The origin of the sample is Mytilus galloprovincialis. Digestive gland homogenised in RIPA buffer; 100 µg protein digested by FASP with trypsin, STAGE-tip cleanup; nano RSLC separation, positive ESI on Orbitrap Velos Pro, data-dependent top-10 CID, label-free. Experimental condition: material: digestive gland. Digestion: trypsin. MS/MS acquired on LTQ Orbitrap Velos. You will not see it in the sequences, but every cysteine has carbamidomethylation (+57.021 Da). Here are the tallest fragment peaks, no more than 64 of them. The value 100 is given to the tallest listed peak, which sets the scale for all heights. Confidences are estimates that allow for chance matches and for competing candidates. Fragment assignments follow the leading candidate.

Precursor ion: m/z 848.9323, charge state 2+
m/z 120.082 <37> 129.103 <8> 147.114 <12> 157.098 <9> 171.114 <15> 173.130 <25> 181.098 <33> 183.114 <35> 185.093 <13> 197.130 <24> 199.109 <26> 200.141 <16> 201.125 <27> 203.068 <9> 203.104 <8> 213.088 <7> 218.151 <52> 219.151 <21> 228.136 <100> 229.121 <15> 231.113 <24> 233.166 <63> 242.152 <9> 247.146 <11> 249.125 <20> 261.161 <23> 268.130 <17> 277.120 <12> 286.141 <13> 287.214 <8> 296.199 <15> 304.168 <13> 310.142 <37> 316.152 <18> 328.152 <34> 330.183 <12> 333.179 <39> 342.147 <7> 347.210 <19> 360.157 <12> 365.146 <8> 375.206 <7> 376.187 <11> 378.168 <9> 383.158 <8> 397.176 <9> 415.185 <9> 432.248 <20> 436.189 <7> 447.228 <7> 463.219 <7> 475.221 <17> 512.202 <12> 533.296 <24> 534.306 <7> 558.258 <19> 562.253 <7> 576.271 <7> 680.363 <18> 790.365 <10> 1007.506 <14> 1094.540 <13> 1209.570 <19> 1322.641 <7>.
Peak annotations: 120.082 is immonium F, 129.103 is y1-H2O, 147.114 is y1, 200.141 is a3, 201.125 is y2-NH3, 218.151 is y2, 228.136 is b3, 268.130 is int(SPT-H2O), 286.141 is int(SPT), 304.168 is int(GVF), 310.142 is int(PTE-H2O), 316.152 is y3-NH3, 328.152 is int(PTE), 333.179 is y3, 347.210 is a4, 360.157 is int(TEF-H2O), 375.206 is b4, 376.187 is int(FLD), 378.168 is int(TEF), 415.185 is int(SPTE), 432.248 is y4, 463.219 is int(FLDS), 475.221 is int(PTEF), 533.296 is y5, 576.271 is int(PTEFT), 680.363 is y6, 1007.506 is y9, 1094.540 is y10, 1209.570 is y11, 1322.641 is y12
Interpretation: AGVFLDSPTEFTVDAK
Estimated confidence: confident
Modifications: none; Chemical formula: C77H117N17O26; Explained intensity: 54%; Bond coverage: 11 of 15; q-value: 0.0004; Protein: Calponin-homology (CH) domain-containing protein (MGAL_10B092334B, A0A8B6CEG0); Location: 1399-1414; Measured neutral mass: 1695.850 Da; Order not shown by the fragments: A1-V3, P8-E10